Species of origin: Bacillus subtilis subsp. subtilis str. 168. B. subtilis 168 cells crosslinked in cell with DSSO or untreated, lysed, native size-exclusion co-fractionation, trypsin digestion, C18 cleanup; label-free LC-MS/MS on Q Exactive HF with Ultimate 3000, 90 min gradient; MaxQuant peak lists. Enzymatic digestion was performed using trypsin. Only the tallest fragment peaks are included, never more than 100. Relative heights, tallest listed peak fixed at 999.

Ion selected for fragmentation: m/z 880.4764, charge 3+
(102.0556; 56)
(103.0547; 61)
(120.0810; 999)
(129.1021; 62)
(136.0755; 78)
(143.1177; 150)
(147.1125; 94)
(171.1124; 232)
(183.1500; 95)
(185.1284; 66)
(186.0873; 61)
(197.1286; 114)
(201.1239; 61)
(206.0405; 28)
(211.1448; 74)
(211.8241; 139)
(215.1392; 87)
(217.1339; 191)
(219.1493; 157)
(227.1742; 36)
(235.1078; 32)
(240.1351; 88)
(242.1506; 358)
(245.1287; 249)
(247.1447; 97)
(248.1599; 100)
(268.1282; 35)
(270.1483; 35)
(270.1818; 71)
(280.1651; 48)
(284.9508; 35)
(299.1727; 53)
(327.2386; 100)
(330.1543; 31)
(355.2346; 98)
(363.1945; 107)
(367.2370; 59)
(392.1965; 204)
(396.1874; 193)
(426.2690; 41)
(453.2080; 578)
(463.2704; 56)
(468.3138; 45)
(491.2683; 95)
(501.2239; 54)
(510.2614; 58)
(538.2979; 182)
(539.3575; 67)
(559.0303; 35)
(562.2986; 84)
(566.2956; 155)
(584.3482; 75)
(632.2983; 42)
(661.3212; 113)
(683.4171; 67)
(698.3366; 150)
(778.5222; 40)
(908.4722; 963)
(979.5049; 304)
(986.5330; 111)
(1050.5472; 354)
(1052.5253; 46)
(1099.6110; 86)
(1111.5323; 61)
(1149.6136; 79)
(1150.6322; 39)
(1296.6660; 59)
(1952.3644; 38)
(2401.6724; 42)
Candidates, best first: {"GLAILANAFDIPFFVAAPLSTFDTK": "99%"}
Molecular formula: C127H191N27O34
Mass error: +1.0 ppm
Explained intensity: 72%
Backbone bonds with an ion: 17 of 24
Source protein: Methylthioribose-1-phosphate isomerase (mtnA, O31662)
Precursor neutral mass: 2638.407 Da
Specificity: one end was not made by the enzyme
Residues whose order the peaks leave open: G1-L2, N7-D10, P12-F13, P18-L19, S20-T21
Peak annotations:
| m/z | ion |
|---|---|
| 147.1125 | y1 |
| 248.1599 | y2 |
| 363.1945 | y3 |
| 510.2614 | y4 |
| 698.3366 | y6 |
| 908.4722 | y8 |
| 979.5049 | y9 |
| 1050.5472 | y10 |
| 1149.6136 | y11 |
| 1296.6660 | y12 |
| 171.1124 | b2 |
| 242.1506 | b3 |
| 355.2346 | b4 |
| 468.3138 | b5 |
| 539.3575 | b6 |
| 986.5330 | b10 |
| 1099.6110 | b11 |
| 129.1021 | y1-H2O |
| 566.2956 | y11-H2O^2+ |
| 143.1177 | a2 |
| 327.2386 | a4 |
| 183.1500 | internal IP-CO |
| 185.1284 | internal LA |
| 186.0873 | internal AN |
| 201.1239 | internal LS |
| 211.1448 | internal IP |
| 217.1339 | internal PF-CO |
| 219.1493 | internal FV-CO |
| 227.1742 | internal IL |
| 240.1351 | internal AAP |
| 245.1287 | internal PF |
| 247.1447 | internal FV |
| 299.1727 | internal LAN |
| 392.1965 | internal PFF |
| 491.2683 | internal PFFV |
| 562.2986 | internal PFFVA |
| 661.3212 | internal PLSTFD |
| 120.0810 | imm F |